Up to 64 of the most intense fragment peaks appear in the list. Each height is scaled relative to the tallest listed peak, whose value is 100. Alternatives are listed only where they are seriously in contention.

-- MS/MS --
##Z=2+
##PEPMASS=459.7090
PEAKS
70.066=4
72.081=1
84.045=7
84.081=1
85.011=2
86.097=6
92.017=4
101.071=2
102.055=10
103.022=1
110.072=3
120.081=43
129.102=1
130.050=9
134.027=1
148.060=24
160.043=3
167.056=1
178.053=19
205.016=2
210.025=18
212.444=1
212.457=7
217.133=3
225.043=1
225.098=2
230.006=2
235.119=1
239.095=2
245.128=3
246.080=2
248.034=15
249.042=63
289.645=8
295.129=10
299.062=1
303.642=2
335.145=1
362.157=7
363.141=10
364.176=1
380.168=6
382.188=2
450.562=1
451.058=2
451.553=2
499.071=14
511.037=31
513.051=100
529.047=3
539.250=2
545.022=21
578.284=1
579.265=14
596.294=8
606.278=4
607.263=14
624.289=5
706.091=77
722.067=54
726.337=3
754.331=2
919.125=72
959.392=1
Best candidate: QNHPFFE
Confidence: 0.90
Could also be: nothing close
PTMs: none
Molecular formula: C43H55N11O12
Monoisotopic mass: 917.4032 Da
Bonds covered: 3 of 6
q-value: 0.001
Protein's organism: Homo sapiens
Measured neutral mass: 917.403 Da
Peptide ends: one end was not made by the enzyme
Order taken from the database: Q1-H3, P4-F5
Interpreted peaks:
| m/z | ion |
|---|---|
| 148.06 | y1 |
| 295.13 | y2 |
| 539.25 | y4 |
| 380.17 | b3 |
| 624.29 | b5 |
| 130.05 | y1-H2O |
| 225.10 | b2-H2O |
| 362.16 | b3-H2O |
| 363.14 | b3-NH3 |
| 606.28 | b5-H2O |
| 607.26 | b5-NH3 |
| 303.64 | b5-H2O++ |
| 754.33 | b6-NH3 |
| 101.07 | a1 |
| 596.29 | a5 |
| 70.07 | Imm-P |
| 84.05 | Imm-E-H2O |
| 102.06 | Imm-E |
| 110.07 | Imm-H |
| 120.08 | Imm-F |

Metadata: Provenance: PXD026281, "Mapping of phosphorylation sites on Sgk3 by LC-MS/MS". In terms of species, the sample is from Homo sapiens. The sample: strain: Sf9 insect cells (expression host); material: purified recombinant Sgk3 protein; extract: GluC digest. Proteolysis was carried out with Glu-C. The instrument used was Q Exactive. Where isotope peaks gave a fragment's charge, it was converted to its singly charged m/z.